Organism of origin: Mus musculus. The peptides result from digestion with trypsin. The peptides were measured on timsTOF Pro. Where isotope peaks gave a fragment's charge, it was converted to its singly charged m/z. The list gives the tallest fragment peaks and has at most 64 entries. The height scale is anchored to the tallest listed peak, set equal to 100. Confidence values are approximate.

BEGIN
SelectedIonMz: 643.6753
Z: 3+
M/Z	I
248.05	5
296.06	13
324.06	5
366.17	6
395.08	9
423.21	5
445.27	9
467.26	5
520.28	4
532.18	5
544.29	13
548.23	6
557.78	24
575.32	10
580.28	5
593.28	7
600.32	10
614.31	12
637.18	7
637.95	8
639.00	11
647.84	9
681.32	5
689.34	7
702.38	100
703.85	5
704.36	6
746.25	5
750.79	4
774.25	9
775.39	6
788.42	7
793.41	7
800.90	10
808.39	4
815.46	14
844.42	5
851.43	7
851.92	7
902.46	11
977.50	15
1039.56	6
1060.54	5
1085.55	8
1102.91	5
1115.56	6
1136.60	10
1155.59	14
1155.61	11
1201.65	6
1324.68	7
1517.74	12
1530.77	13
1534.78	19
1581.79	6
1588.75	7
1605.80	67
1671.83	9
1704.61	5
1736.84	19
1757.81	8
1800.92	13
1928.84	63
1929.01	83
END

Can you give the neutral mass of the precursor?
Take the m/z, subtract 1.00728, multiply what remains by 3, and you get 1928.004 Da.

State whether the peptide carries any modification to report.
None to report.

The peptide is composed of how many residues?
Peptide length = 17 residues.

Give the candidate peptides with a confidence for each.
KVTAYTEPSHIPSTELR
ID confidence: very strong, 99%

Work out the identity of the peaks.
520.28 -> y9++; 557.78 -> b10++; 614.31 -> b11++; 702.38 -> y6; 775.39 -> b7-H2O; 793.41 -> b7; 800.90 -> y14++; 815.46 -> y7; 851.43 -> y15++; 977.50 -> b9; 1039.56 -> y9; 1136.60 -> y10; 1324.68 -> b12; 1800.92 -> y16; 1929.01 -> prec

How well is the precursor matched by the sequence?
From the calculated m/z, 643.6741, an error of +1.9 ppm follows.

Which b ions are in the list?
b7, b9, b10, b11 and b12.

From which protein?
Collagen alpha-1(VII) chain (Col7a1, Q63870), residues 948 to 964.